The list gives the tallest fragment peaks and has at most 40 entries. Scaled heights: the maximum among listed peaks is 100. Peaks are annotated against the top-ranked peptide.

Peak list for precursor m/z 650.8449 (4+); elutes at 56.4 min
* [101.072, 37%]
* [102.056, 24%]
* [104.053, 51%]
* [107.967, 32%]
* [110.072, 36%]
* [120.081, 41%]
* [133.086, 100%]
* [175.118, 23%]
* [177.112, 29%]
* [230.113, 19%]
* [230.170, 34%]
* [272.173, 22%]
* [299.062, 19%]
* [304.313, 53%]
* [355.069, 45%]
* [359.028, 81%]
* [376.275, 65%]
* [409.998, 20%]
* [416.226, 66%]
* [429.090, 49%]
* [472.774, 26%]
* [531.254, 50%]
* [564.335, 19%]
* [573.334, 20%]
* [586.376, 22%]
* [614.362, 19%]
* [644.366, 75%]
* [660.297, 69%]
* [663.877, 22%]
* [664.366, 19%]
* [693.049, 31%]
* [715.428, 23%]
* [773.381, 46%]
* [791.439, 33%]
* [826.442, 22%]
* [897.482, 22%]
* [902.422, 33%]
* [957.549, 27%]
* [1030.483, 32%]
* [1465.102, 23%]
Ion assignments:
m/z 175.118: y1+ +R
m/z 272.173: y2+ +P
m/z 416.226: y4+ +GS
m/z 531.254: y5+ +D
m/z 660.297: y6+ +E
m/z 773.381: y7+ +L
m/z 902.422: y8+ +E
m/z 1030.483: y9+ +Q
m/z 586.376: b3+ +LK[TMT6plex]D
m/z 957.549: b6+ +LEE
m/z 564.335: b8++ +GI
m/z 663.877: b10++ +QA
m/z 101.072: imm(Q)
m/z 102.056: imm(E)
m/z 104.053: imm(M)
m/z 230.170: whole tag
Peptide: LK[TMT6plex]DLEEGIQALMQELEDGSPR, probability 99%
Modifications: a TMT 6/10/11-plex tag on K2
Molecular formula: C108[13C]4H187N28[15N]O39S
Calculated monoisotopic mass: 2599.3366 Da
Cleavages seen: 12 of 20
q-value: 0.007
Source protein: Somatotropin (Gh1, P01244)
Protein's organism: Rattus norvegicus
Precursor neutral mass: 2599.350 Da

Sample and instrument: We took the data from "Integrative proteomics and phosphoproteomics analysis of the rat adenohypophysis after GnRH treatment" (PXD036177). Taxon: Rattus norvegicus. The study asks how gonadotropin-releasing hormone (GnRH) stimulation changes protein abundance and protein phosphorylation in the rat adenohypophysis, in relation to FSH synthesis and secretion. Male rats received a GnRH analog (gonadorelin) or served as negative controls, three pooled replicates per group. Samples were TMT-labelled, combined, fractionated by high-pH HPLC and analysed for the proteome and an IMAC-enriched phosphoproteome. The protease here was trypsin. Measured on Q Exactive HF (HCD).